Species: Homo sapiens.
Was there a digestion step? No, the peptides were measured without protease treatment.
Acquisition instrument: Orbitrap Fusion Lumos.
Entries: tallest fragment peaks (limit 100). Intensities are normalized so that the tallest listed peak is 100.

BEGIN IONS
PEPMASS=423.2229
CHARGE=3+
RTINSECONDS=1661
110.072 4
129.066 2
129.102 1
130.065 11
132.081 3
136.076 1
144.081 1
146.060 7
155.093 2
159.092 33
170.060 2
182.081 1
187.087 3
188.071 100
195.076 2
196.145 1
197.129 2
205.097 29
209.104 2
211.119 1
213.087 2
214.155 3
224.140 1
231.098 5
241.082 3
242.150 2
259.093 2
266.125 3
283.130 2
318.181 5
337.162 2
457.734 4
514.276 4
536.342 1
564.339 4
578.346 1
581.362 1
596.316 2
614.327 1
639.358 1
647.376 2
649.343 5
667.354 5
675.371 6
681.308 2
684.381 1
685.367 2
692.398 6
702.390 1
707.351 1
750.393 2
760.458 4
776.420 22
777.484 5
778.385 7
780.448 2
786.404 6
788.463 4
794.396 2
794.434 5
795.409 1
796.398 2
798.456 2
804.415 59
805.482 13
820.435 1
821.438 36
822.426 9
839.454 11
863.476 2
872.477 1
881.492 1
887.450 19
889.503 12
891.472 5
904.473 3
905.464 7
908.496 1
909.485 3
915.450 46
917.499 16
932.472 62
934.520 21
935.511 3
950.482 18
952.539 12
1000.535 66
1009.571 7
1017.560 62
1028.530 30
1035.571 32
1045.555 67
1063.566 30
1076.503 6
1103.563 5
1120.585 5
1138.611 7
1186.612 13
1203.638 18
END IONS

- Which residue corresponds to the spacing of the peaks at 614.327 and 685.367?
  The gap amounts to 71.040; the matching residue is alanine (A) at residue mass 71.037.

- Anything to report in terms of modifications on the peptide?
  No reportable modification.

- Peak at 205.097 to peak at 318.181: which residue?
  The gap is 113.084, which matches leucine or isoleucine (L/I), residue mass 113.084.

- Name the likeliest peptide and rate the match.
  EEARKAHQLW
Est. probability: 0.99

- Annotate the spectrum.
  205.097 -> y1, 318.181 -> y2, 1009.571 -> y8, 1138.611 -> y9, 259.093 -> b2, 614.327 -> b5, 685.367 -> b6, 822.426 -> b7, 950.482 -> b8, 1063.566 -> b9, 187.087 -> y1-18, 241.082 -> b2-18, 596.316 -> b5-18, 667.354 -> b6-18, 804.415 -> b7-18, 932.472 -> b8-18, 1045.555 -> b9-18, 231.098 -> a2, 1035.571 -> a9, 337.162 -> internal AHQ, 110.072 -> imm H, 159.092 -> imm W

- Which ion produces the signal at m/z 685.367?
  The identity of the m/z 685.367 peak is b6: the first 6 residues (EEARKA), charge 1+.

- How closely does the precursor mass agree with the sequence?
  The calculated m/z equals 423.2229; accordingly, the error equals 0.0 ppm.